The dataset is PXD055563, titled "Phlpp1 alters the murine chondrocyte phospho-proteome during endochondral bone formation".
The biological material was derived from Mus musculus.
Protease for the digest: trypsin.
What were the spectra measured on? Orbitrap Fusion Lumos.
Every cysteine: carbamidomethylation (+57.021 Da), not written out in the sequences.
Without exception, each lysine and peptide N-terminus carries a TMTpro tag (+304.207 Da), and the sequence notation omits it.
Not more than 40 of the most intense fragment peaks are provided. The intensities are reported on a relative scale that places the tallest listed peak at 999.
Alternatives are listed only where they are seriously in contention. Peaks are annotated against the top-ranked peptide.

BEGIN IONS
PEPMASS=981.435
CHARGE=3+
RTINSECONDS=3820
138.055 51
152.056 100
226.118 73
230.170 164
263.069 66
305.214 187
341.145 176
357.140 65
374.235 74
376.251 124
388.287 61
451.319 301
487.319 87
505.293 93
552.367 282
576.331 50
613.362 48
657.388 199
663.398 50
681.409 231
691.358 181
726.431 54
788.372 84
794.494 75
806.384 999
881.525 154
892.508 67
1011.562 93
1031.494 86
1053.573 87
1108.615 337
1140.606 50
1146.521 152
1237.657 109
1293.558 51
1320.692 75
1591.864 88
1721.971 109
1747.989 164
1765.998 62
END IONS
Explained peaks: y1 = 451.319; y2 = 552.367; y3 = 681.409; y4 = 794.494; y5 = 881.525; y7 = 1053.573; y8 = 1140.606; y9 = 1237.657; b1 = 376.251; b2 = 505.293; b3 = 576.331; b4 = 691.358; b5 = 806.384; b7 = 1031.494; b8 = 1146.521; b9 = 1293.558; y3-H2O = 663.398; y10-H3PO4 = 1320.692; b5-H2O = 788.372; int PQ = 226.118; int DM[Oxidation] = 263.069; int DPQ = 341.145; int PSGD = 357.140; whole tag = 305.214
Call: AEADDPQDM[Oxidation]ACT[Phospho]PSGDSLETK
Chance of being right: 99%
Mods: oxidation on M9 and phosphorylation on T12
Monoisotopic mass: 2941.2855 Da
Intensity explained: 68%
Source protein: Zinc finger transcription factor Trps1 (Trps1, Q925H1)
Location: 131-151
Protein's organism: Mus musculus
Measured neutral mass: 2941.283 Da
Residues whose order the peaks leave open: P6-Q7, A10-T12, G15-D16